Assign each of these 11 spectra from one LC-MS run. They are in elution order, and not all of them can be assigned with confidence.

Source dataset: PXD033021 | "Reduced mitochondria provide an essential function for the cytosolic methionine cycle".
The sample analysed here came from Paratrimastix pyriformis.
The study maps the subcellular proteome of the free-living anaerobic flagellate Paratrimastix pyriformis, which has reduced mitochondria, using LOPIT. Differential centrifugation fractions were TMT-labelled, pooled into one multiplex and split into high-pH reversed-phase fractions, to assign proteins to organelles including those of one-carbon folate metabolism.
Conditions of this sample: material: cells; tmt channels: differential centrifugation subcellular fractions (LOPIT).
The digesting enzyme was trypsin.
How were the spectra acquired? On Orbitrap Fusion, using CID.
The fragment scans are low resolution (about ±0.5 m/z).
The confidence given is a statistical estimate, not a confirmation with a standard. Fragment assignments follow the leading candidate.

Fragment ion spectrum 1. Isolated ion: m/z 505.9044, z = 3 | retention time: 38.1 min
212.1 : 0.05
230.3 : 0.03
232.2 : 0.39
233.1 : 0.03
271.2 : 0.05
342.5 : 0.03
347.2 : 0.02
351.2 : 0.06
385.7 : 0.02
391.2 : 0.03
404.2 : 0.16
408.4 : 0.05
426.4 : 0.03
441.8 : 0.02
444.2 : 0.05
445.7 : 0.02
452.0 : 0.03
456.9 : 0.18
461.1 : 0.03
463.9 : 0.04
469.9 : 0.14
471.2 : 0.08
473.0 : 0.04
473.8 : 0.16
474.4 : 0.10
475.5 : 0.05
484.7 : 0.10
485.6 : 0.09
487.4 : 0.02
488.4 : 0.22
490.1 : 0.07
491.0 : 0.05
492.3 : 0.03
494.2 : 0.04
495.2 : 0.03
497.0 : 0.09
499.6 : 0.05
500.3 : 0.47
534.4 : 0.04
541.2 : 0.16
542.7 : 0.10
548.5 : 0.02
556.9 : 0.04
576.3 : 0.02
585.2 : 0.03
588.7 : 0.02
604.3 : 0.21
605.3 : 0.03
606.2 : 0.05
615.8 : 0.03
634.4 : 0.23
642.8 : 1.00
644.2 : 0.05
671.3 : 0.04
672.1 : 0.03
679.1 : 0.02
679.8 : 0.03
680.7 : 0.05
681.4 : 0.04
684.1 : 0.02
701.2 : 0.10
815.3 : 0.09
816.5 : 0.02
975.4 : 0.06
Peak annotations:
| m/z | ion |
|---|---|
| 232.2 | y(2) |
| 347.2 | y(3) |
| 404.2 | y(4) |
| 541.2 | y(5) |
| 271.2 | y(5)^2 |
| 701.2 | y(6) |
| 815.3 | y(7) |
| 456.9 | y(8)^2 |
| 444.2 | b(2) |
| 604.3 | b(3) |
| 975.4 | b(6) |
| 488.4 | b(6)^2 |
| 585.2 | b(8)^2 |
| 642.8 | b(9)^2 |
| 671.3 | b(10)^2 |
| 500.3 | prec-H2O^3 |
| 605.3 | b(3) iso1 |
Best match: [TMT6plex]-ITC[Carbamidomethyl]PNC[Carbamidomethyl]HGN[Deamidated]GR [very high]
Modifications: a TMT 6/10/11-plex tag on the N-terminus, carbamidomethylation on C3, carbamidomethylation on C6 and deamidation on N9; Theoretical neutral mass: 1514.6921 Da; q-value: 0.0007; Protein match: Histidine kinase (PAPYR_703, A0ABQ8UZ95)

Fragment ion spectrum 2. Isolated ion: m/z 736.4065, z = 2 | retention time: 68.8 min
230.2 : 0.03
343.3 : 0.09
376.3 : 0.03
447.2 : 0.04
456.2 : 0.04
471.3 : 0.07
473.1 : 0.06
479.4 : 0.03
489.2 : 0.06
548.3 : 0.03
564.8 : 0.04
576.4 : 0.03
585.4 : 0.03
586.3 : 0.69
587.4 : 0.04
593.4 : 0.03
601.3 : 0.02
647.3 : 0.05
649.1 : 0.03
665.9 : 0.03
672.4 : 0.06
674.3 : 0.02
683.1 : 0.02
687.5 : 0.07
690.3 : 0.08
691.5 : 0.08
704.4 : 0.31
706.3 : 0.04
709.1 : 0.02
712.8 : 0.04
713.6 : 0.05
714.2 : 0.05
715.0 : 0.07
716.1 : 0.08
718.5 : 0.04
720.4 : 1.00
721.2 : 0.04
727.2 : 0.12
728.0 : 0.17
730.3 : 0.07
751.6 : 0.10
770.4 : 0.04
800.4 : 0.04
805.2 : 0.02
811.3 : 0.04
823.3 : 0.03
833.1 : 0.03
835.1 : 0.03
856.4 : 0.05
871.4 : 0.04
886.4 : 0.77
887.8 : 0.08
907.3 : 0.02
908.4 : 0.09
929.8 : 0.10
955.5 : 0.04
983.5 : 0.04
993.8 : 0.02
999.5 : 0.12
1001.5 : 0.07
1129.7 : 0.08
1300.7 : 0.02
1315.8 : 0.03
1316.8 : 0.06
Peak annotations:
| m/z | ion |
|---|---|
| 376.3 | y(3) |
| 473.1 | y(4) |
| 601.3 | y(5) |
| 672.4 | y(6) |
| 886.4 | y(8) |
| 1001.5 | y(9) |
| 1129.7 | y(10) |
| 343.3 | b(1) |
| 471.3 | b(2) |
| 586.3 | b(3) |
| 687.5 | b(4) |
| 800.4 | b(5) |
| 871.4 | b(6) |
| 999.5 | b(7) |
| 456.2 | y(4)-NH3 |
| 983.5 | y(9)-H2O |
| 727.2 | prec-H2O^2 |
| 587.4 | b(3) iso1 |
Best match: [TMT6plex]-LQN[Deamidated]TIAQPNSR [very high]
Modifications: a TMT 6/10/11-plex tag on the N-terminus and deamidation on N3; Theoretical neutral mass: 1470.7993 Da; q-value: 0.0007; Protein match: phosphoenolpyruvate carboxykinase (GTP) (PAPYR_1883, A0ABQ8UUK3)

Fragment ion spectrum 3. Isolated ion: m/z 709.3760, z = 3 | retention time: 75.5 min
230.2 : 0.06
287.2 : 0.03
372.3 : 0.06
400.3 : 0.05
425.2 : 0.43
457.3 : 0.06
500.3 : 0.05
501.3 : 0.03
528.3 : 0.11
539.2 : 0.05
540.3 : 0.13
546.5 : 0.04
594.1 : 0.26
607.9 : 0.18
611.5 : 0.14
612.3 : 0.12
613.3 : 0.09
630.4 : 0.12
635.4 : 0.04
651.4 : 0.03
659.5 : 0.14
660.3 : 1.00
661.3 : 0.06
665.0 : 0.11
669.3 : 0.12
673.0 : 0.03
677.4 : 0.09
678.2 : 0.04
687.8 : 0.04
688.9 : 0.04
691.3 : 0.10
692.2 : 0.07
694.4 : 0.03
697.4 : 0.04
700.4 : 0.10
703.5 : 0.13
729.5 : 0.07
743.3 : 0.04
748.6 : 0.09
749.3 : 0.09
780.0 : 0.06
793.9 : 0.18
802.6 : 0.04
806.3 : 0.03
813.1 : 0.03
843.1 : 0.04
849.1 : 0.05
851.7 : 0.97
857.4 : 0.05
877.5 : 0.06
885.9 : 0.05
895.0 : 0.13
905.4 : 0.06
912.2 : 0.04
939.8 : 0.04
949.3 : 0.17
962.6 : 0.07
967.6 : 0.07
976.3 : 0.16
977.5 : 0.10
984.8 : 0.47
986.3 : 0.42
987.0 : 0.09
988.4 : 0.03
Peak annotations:
| m/z | ion |
|---|---|
| 425.2 | y(3) |
| 540.3 | y(4) |
| 669.3 | y(5) |
| 635.4 | y(8)^2 |
| 749.3 | y(10)^2 |
| 849.1 | y(12)^2 |
| 905.4 | y(13)^2 |
| 630.4 | b(4) |
| 607.9 | b(7)^2 |
| 665.0 | b(8)^2 |
| 729.5 | b(9)^2 |
| 793.9 | b(10)^2 |
| 851.7 | b(11)^2 |
| 895.0 | b(12)^2 |
| 703.5 | prec-H2O^3 |
Best match: [TMT6plex]-SLAELNK[TMT6plex]NEEDSYR [very high]
Modifications: a TMT 6/10/11-plex tag on the N-terminus and a TMT 6/10/11-plex tag on K7; Theoretical neutral mass: 2125.1057 Da; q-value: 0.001; Protein match: Small ribosomal subunit protein eS1 (PAPYR_7899, A0ABQ9YMN6)

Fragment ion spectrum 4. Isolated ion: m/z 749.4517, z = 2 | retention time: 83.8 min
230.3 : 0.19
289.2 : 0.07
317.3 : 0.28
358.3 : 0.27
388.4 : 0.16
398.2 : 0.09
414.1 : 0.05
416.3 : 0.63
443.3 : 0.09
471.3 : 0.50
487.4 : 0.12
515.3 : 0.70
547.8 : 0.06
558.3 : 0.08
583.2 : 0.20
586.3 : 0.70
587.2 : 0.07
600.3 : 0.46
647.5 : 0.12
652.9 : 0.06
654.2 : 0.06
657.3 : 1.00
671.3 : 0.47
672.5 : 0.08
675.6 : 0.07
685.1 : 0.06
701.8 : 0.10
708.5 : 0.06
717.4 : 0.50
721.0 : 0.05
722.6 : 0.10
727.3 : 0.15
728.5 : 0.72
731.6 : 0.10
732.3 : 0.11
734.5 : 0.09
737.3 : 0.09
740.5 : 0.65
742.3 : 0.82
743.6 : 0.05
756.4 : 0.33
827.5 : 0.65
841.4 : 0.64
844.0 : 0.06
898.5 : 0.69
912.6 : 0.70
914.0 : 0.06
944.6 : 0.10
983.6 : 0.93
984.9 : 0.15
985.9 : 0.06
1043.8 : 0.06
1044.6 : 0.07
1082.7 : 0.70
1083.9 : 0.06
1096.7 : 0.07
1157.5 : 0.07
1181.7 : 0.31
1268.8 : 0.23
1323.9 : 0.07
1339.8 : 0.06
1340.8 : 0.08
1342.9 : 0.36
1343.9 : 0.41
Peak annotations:
| m/z | ion |
|---|---|
| 600.3 | y(5) |
| 671.3 | y(6) |
| 742.3 | y(7) |
| 841.4 | y(8) |
| 912.6 | y(9) |
| 983.6 | y(10) |
| 1082.7 | y(11) |
| 1181.7 | y(12) |
| 317.3 | b(1) |
| 416.3 | b(2) |
| 515.3 | b(3) |
| 586.3 | b(4) |
| 657.3 | b(5) |
| 756.4 | b(6) |
| 827.5 | b(7) |
| 898.5 | b(8) |
| 1096.7 | b(10) |
| 1323.9 | b(12) |
| 583.2 | y(5)-NH3 |
| 654.2 | y(6)-NH3 |
| 398.2 | b(2)-H2O |
| 289.2 | a(1) |
| 388.4 | a(2) |
| 487.4 | a(3) |
| 558.3 | a(4) |
| 740.5 | prec-H2O^2 |
| 587.2 | b(4) iso1 |
| 672.5 | y(6) iso1 |
| 1083.9 | y(11) iso1 |
Best match: [TMT6plex]-SVVAAVAAPTVQR [very high]
Modifications: a TMT 6/10/11-plex tag on the N-terminus; Theoretical neutral mass: 1496.8878 Da; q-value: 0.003; Protein match: Narbonolide/10-deoxymethynolide synthase PikA1 (PAPYR_8948, A0ABQ8U9J5)

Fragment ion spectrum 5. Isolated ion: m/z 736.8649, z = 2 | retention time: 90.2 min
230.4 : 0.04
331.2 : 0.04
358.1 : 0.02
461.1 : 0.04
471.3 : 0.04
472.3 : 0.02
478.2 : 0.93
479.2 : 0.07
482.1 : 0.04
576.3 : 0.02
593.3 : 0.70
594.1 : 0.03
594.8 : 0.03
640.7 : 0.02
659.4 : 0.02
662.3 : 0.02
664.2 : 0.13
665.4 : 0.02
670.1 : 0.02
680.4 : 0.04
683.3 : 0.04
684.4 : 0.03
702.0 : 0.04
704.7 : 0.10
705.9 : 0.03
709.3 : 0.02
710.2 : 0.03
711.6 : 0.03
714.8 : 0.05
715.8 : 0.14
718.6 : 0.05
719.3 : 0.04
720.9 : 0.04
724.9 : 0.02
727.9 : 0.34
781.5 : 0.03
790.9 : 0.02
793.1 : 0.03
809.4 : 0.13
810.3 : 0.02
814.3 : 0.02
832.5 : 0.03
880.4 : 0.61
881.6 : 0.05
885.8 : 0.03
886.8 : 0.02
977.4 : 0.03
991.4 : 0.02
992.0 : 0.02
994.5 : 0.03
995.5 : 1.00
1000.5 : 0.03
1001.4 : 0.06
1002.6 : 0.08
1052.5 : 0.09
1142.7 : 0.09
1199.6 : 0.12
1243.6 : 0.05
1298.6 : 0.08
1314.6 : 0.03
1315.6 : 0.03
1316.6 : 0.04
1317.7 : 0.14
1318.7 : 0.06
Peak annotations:
| m/z | ion |
|---|---|
| 664.2 | y(6) |
| 880.4 | y(8) |
| 995.5 | y(9) |
| 1142.7 | y(10) |
| 331.2 | b(1) |
| 680.4 | b(4) |
| 809.4 | b(5) |
| 1052.5 | b(8) |
| 1199.6 | b(9) |
| 1298.6 | b(10) |
| 662.3 | b(4)-H2O |
| 478.2 | y(4) or b(2) |
| 593.3 | y(5) or b(3) |
| 727.9 | prec-H2O^2 |
| 665.4 | y(6) iso1 |
| 810.3 | b(5) iso1 |
Best match: [TMT6plex]-TFDSEAN[Deamidated]GFVR [very low]

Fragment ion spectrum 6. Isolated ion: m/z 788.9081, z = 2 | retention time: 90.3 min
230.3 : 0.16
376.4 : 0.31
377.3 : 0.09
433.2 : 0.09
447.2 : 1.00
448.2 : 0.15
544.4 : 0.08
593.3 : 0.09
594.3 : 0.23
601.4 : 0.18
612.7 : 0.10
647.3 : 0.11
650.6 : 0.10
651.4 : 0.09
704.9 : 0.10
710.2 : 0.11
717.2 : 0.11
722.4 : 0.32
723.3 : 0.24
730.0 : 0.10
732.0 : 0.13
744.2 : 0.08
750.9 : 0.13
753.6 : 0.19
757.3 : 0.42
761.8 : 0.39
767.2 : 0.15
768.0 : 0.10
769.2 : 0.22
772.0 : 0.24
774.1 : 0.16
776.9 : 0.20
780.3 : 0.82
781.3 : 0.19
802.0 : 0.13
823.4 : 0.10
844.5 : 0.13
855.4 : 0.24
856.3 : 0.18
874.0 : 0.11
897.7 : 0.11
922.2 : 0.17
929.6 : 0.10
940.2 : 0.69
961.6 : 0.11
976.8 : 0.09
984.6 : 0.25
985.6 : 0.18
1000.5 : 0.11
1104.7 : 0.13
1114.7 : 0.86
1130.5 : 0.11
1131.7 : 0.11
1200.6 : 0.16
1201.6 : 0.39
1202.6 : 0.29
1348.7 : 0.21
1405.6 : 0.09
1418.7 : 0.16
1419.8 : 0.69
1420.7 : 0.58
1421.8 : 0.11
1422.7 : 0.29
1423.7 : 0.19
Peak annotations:
| m/z | ion |
|---|---|
| 376.4 | y(1) |
| 447.2 | y(2) |
| 594.3 | y(3) |
| 855.4 | y(5) |
| 984.6 | y(6) |
| 1200.6 | y(8) |
| 593.3 | b(3) |
| 722.4 | b(4) |
| 823.4 | b(5) |
| 1130.5 | b(7) |
| 1201.6 | b(8) |
| 780.3 | prec-H2O^2 |
| 448.2 | y(2) iso1 |
| 985.6 | y(6) iso1 |
| 1202.6 | b(8) iso1 |
Best match: [TMT6plex]-FSEQ[Deamidated]TC[Carbamidomethyl]FAK[TMT6plex] [very high]
Modifications: a TMT 6/10/11-plex tag on the N-terminus, deamidation on Q4, carbamidomethylation on C6 and a TMT 6/10/11-plex tag on K9; Theoretical neutral mass: 1575.8009 Da; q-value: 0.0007; Protein match: Membrane-associated protein (PAPYR_1043, A0ABQ8UVC9)

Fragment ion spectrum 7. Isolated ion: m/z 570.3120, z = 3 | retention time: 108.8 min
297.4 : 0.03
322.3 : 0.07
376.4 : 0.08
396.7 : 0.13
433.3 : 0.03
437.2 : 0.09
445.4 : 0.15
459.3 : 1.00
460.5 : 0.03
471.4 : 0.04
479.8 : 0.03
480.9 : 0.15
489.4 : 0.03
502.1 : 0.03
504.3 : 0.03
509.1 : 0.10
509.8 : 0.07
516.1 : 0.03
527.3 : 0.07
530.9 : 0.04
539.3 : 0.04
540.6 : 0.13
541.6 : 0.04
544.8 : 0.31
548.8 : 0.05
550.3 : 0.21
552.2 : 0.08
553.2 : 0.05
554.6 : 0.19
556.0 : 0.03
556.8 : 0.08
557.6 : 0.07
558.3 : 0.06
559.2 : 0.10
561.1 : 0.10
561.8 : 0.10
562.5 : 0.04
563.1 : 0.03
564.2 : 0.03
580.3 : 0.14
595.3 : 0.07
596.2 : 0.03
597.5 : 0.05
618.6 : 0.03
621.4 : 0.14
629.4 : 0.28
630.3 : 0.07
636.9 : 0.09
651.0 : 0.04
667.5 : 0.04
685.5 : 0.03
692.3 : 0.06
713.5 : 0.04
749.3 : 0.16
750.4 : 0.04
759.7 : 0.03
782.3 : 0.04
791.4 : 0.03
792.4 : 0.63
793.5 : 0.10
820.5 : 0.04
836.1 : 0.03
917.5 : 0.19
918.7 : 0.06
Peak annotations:
| m/z | ion |
|---|---|
| 437.2 | y(3) |
| 550.3 | y(4) |
| 621.4 | y(5) |
| 692.3 | y(6) |
| 749.3 | y(7) |
| 820.5 | y(8) |
| 917.5 | y(9) |
| 459.3 | y(9)^2 |
| 540.6 | y(10)^2 |
| 597.5 | y(11)^2 |
| 629.4 | b(4) |
| 792.4 | b(5) |
| 396.7 | b(5)^2 |
| 445.4 | b(6)^2 |
| 480.9 | b(7)^2 |
| 544.8 | b(9)^2 |
| 580.3 | b(10)^2 |
| 636.9 | b(11)^2 |
| 630.3 | b(4) iso1 |
| 750.4 | y(7) iso1 |
| 793.5 | b(5) iso1 |
Best match: [TMT6plex]-QASLYPAGAAIDFR [very high]
Modifications: a TMT 6/10/11-plex tag on the N-terminus; Theoretical neutral mass: 1707.9147 Da; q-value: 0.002; Protein match: Uncharacterized protein (PAPYR_4271, A0ABQ8US37)

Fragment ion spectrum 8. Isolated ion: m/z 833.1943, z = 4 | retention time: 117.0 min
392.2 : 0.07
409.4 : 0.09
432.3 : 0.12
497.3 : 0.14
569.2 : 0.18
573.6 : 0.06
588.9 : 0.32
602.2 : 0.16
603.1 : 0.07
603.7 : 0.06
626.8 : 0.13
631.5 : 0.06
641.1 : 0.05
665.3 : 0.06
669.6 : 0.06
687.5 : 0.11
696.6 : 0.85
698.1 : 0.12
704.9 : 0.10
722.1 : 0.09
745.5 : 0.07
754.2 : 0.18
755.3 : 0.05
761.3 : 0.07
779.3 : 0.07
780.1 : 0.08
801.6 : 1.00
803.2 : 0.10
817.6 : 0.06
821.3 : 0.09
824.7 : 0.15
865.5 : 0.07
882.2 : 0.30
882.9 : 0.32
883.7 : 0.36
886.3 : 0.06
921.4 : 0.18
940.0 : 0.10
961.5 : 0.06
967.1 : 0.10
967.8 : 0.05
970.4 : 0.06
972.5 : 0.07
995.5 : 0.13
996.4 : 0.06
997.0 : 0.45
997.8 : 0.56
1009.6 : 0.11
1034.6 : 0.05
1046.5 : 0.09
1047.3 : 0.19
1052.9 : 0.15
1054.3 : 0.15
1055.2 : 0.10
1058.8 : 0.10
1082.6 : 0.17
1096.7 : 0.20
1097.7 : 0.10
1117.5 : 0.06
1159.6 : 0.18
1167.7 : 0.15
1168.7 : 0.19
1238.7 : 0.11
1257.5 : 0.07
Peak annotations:
| m/z | ion |
|---|---|
| 432.3 | y(3) |
| 569.2 | y(4) |
| 754.2 | y(6) |
| 882.2 | y(7) |
| 995.5 | y(8) |
| 1096.7 | y(9) |
| 1167.7 | y(10) |
| 1238.7 | y(11) |
| 669.6 | y(12)^2 |
| 921.4 | y(16)^2 |
| 1034.6 | y(18)^2 |
| 817.6 | b(3) |
| 409.4 | b(3)^2 |
| 1058.8 | b(6) |
| 696.6 | b(9)^2 |
| 801.6 | b(11)^2 |
| 882.9 | b(12)^2 |
| 940.0 | b(13)^2 |
| 997.0 | b(14)^2 |
| 1046.5 | b(15)^2 |
| 1082.6 | b(16)^2 |
| 1117.5 | b(17)^2 |
| 967.1 | b(23)^3 |
| 755.3 | y(6) iso1 |
| 996.4 | y(8) iso1 |
| 1097.7 | y(9) iso1 |
Best match: [TMT6plex]-TK[TMT6plex]EPGSFGEPLYLDVAATIQNAHQQ[Deamidated]R [low]; else [TMT6plex]-TK[TMT6plex]EPGSFGEPLYLDVAATIQNAHQ[Deamidated]QR [low]

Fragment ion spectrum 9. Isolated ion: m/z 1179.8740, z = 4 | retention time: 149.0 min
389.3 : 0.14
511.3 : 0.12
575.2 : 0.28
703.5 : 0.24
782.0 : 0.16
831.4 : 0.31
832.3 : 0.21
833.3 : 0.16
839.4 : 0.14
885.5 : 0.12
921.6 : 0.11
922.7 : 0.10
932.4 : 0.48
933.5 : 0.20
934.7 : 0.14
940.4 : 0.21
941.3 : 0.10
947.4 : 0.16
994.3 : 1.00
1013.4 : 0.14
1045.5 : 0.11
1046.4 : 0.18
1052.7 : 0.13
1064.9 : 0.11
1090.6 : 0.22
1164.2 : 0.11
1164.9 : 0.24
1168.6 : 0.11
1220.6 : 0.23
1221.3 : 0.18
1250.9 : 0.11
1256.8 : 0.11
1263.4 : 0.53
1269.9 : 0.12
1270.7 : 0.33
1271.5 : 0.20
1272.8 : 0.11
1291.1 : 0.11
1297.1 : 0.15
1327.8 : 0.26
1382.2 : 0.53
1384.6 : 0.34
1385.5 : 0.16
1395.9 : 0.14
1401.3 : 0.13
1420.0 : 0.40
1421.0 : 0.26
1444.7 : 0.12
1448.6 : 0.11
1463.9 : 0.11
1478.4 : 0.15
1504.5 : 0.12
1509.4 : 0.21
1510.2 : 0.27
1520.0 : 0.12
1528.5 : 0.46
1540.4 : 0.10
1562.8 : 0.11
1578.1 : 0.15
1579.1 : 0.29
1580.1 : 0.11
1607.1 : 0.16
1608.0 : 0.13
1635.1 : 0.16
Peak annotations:
| m/z | ion |
|---|---|
| 389.3 | y(3) |
| 575.2 | y(5) |
| 703.5 | y(6) |
| 831.4 | y(7) |
| 932.4 | y(8) |
| 1045.5 | y(9) |
| 1504.5 | y(13) |
| 511.3 | b(3) |
| 1395.9 | b(11) |
| 994.3 | b(14)^2 |
| 1164.2 | b(18)^2 |
| 1220.6 | b(19)^2 |
| 1270.7 | b(20)^2 |
| 1327.8 | b(21)^2 |
| 1384.6 | b(22)^2 |
| 1420.0 | b(23)^2 |
| 1607.1 | b(27)^2 |
| 921.6 | b(7)-H2O |
| 933.5 | y(8) iso1 |
Best match: [TMT6plex]-APILITTPMVQ[Deamidated]SM[Oxidation]K[TMT6plex]PGSVIVDLASETGGNC[Carbamidomethyl]QLTQQGETIR [very low]; else [TMT6plex]-APILITTPM[Oxidation]VQSMK[TMT6plex]PGSVIVDLASETGGNC[Carbamidomethyl]Q[Deamidated]LTQQGETIR [very low]; else [TMT6plex]-APILITTPMVQSM[Oxidation]K[TMT6plex]PGSVIVDLASETGGN[Deamidated]C[Carbamidomethyl]QLTQQGETIR [very low]; else [TMT6plex]-APILITTPMVQSM[Oxidation]K[TMT6plex]PGSVIVDLASETGGNC[Carbamidomethyl]Q[Deamidated]LTQQGETIR [very low]

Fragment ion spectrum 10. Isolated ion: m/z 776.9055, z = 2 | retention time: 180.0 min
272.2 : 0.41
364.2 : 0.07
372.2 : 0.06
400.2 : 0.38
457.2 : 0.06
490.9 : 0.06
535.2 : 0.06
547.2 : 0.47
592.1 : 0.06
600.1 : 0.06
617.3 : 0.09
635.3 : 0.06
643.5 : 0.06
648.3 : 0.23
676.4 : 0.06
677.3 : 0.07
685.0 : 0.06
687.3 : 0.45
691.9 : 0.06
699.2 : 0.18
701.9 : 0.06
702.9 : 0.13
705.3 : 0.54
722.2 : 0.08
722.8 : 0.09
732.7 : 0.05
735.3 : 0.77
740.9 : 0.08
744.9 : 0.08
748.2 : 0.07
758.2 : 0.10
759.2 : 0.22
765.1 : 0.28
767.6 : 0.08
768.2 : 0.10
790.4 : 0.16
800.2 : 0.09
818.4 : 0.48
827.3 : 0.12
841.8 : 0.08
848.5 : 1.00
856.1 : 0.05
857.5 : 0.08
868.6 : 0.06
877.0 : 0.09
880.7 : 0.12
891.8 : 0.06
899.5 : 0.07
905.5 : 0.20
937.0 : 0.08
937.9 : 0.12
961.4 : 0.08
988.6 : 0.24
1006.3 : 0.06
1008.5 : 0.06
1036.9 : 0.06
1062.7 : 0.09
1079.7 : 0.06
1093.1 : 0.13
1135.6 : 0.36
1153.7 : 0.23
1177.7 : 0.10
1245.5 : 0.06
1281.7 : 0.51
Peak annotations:
| m/z | ion |
|---|---|
| 272.2 | y(2) |
| 400.2 | y(3) |
| 547.2 | y(4) |
| 648.3 | y(5) |
| 735.3 | y(6) |
| 848.5 | y(7) |
| 961.4 | y(8) |
| 1062.7 | y(9) |
| 1177.7 | y(10) |
| 705.3 | b(6) |
| 818.4 | b(7) |
| 905.5 | b(8) |
| 1153.7 | b(10) |
| 1281.7 | b(11) |
| 687.3 | b(6)-H2O |
| 988.6 | b(9)-H2O |
| 1135.6 | b(10)-H2O |
| 677.3 | a(6) |
| 790.4 | a(7) |
| 768.2 | prec-H2O^2 |
Best match: DLFDTIISTFQPR [very high]
Modifications: none; Theoretical neutral mass: 1551.7933 Da; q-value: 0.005; Protein match: S1/P1 Nuclease (PAPYR_6817, A0ABQ8UEG6)

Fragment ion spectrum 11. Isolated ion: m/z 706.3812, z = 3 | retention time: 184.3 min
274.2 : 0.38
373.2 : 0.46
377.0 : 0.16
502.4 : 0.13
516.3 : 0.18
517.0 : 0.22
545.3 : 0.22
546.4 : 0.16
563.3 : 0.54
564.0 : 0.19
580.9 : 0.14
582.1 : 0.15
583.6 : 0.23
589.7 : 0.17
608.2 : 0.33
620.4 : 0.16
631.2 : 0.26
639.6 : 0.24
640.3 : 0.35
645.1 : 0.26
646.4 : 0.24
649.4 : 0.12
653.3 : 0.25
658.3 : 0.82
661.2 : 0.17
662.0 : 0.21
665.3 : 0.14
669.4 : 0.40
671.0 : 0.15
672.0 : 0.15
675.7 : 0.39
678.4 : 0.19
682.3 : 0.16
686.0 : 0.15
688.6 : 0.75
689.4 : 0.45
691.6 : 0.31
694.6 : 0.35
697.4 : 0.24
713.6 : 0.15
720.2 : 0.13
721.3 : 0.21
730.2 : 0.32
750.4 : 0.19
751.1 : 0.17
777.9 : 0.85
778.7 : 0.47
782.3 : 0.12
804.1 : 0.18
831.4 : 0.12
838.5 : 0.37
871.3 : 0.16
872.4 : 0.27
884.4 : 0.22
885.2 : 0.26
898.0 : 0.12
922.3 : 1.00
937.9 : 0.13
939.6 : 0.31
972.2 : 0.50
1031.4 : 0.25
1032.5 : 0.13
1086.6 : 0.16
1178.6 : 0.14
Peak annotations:
| m/z | ion |
|---|---|
| 274.2 | y(2) |
| 373.2 | y(3) |
| 563.3 | y(4) |
| 838.5 | y(6) |
| 939.6 | y(7) |
| 1086.6 | y(8) |
| 682.3 | y(10)^2 |
| 730.2 | y(11)^2 |
| 545.3 | b(3) |
| 658.3 | b(4) |
| 884.4 | b(6) |
| 1031.4 | b(7) |
| 516.3 | b(7)^2 |
| 1178.6 | b(8) |
| 589.7 | b(8)^2 |
| 640.3 | b(9)^2 |
| 777.9 | b(11)^2 |
| 922.3 | b(13)^2 |
| 972.2 | b(14)^2 |
| 580.9 | b(8)-H2O^2 |
| 1032.5 | b(7) iso1 |
Best match: [TMT6plex]-SDILPEFFTQFW[Trp->Kynurenin]VVR [high]
Modifications: a TMT 6/10/11-plex tag on the N-terminus and oxidation to kynurenine on W12; Theoretical neutral mass: 2116.1196 Da; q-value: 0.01; Protein match: Splicing factor 3B subunit 1 (PAPYR_8984, A0ABQ8UEZ7)